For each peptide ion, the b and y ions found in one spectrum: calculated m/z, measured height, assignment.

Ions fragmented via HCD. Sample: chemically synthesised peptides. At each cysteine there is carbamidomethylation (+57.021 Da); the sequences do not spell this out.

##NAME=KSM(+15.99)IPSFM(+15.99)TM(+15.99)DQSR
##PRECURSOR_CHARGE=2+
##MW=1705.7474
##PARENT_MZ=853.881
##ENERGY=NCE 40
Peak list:
peak 390.210 / 999 <y3>
peak 175.119 / 475 <y1>
peak 363.170 / 339 <b3>
peak 476.254 / 181 <b4>
peak 216.134 / 165 <b2>
peak 652.272 / 150 <y5>
peak 262.151 / 125 <y2>
peak 505.237 / 116 <y4>
peak 753.320 / 82 <y6>
peak 616.258 / 58 <y10++>
peak 1231.508 / 52 <y10>
$$$$

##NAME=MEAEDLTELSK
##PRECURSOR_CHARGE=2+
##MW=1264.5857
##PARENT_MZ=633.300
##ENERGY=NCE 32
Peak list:
peak 1005.510 / 999 <y9>
peak 261.090 / 909 <b2>
peak 805.430 / 383 <y7>
peak 934.473 / 307 <y8>
peak 577.319 / 281 <y5>
peak 1134.552 / 269 <y10>
peak 332.127 / 242 <b3>
peak 690.403 / 204 <y6>
peak 347.229 / 195 <y3>
peak 234.145 / 184 <y2>
peak 476.271 / 151 <y4>
peak 147.113 / 67 <y1>
peak 461.170 / 35 <b4>
peak 576.197 / 21 <b5>
peak 919.371 / 6 <b8>
peak 790.329 / 5 <b7>
$$$$

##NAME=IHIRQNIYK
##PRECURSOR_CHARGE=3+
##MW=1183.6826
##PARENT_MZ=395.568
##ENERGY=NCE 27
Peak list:
peak 467.777 / 999 <y7++>
peak 536.307 / 904 <y8++>
peak 381.722 / 777 <b6++>
peak 251.150 / 454 <b2>
peak 147.113 / 295 <y1>
peak 310.176 / 249 <y2>
peak 438.264 / 173 <b7++>
peak 762.437 / 154 <b6>
peak 537.303 / 137 <y4>
peak 411.235 / 111 <y6++>
peak 875.521 / 37 <b7>
peak 364.234 / 27 <b3>
peak 821.463 / 23 <y6>
peak 519.796 / 22 <b8++>
peak 423.260 / 19 <y3>
peak 934.547 / 18 <y7>
peak 260.671 / 17 <b4++>
peak 324.701 / 15 <b5++>
peak 665.362 / 10 <y5>
peak 212.134 / 2 <y3++>
peak 333.184 / 2 <y5++>
$$$$

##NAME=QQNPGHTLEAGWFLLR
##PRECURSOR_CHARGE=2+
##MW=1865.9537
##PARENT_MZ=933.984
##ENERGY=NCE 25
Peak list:
peak 748.904 / 999 <y13++>
peak 1496.801 / 815 <y13>
peak 1205.668 / 605 <y10>
peak 805.926 / 586 <y14++>
peak 1104.620 / 332 <y9>
peak 991.536 / 302 <y8>
peak 862.493 / 289 <y7>
peak 175.119 / 267 <y1>
peak 257.124 / 220 <b2>
peak 791.456 / 210 <y6>
peak 371.167 / 198 <b3>
peak 1610.844 / 148 <y14>
peak 1342.727 / 144 <y11>
peak 662.300 / 77 <b6>
peak 548.355 / 74 <y4>
peak 1399.748 / 72 <y12>
peak 876.432 / 70 <b8>
$$$$